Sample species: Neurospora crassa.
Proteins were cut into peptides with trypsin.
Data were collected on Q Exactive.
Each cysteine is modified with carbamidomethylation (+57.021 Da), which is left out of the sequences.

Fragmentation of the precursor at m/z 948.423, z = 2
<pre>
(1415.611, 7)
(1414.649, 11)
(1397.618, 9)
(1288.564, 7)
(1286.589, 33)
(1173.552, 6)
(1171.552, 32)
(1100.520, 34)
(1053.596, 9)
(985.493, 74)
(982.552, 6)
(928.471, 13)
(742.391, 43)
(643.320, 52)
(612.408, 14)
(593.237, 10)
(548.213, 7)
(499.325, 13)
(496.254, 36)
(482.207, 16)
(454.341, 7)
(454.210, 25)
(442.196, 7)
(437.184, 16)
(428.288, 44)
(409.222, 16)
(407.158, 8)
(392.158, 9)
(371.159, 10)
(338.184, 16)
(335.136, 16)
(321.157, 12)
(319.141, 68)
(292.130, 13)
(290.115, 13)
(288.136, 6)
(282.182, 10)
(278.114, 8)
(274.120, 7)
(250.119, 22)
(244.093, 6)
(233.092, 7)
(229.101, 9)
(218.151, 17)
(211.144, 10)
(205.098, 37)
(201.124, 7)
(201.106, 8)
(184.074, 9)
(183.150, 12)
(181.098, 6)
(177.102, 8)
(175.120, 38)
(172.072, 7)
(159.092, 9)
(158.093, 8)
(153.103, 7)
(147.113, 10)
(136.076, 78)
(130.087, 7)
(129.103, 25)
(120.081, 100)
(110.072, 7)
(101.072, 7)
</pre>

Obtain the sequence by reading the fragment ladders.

The precursor has m/z 948.423 and charge 2+, which gives a neutral mass of 1894.831 Da.

Reading the y ions from the C-terminus, with water plus a proton (19.018) as the start:
y1 175.120: +156.102 = R
y2 338.184: +163.064 = Y
y3 409.222: +71.038 = A
y4 496.254: +87.032 = S
y5 643.320: +147.066 = F
y6 742.391: +99.071 = V
y7 928.471: +186.080 = W
y8 985.493: +57.022 = G
y9 1100.520: +115.027 = D
y10 1171.552: +71.032 = A
y11 1286.589: +115.037 = D
y12 1414.649: +128.060 = Q
From the last y ion to the intact peptide (MH+): 481.19 = residues not identified by this step

With a proton (1.007) as the starting point, the b ladder from the N-terminus reads:
b2 205.098: +204.091 = possibly F + G (order not shown)
b3 319.141: +114.043 = N
b4 482.207: +163.066 = Y

So far the sequence reads (204.091 Da)NYQDADGWVFSAYR, with masses in place of the unread parts.

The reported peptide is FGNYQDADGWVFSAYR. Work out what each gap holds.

The gap of 204.091 is FG, calculated 204.090.
Its calculated mass is 1894.827 Da, and the precursor gives 1894.831.

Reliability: 99%
Ions assigned: F immonium at 120.081; Y immonium at 136.076; y8+ at 985.493; b3+ at 319.141; y5+ at 643.320; y6+ at 742.391; y1+ at 175.120; b2+ at 205.098; y4+ at 496.254; y9+ at 1100.520; y11+ at 1286.589; y10+ at 1171.552; a4+ at 454.210; internal-NY-CO at 250.119; y3+ at 409.222; y2+ at 338.184; internal-GNY at 335.136; b4+ at 482.207; y7+ at 928.471; internal-YQ at 292.130; y2-NH3+ at 321.157; y12+ at 1414.649; b5-NH3+ at 593.237; y12-NH3+ at 1397.618; W immonium at 159.092; a2+ at 177.102; internal-NY at 278.114; internal-YQD at 407.158; y1-NH3+ at 158.093; Q immonium at 101.072; internal-GN at 172.072; internal-QD at 244.093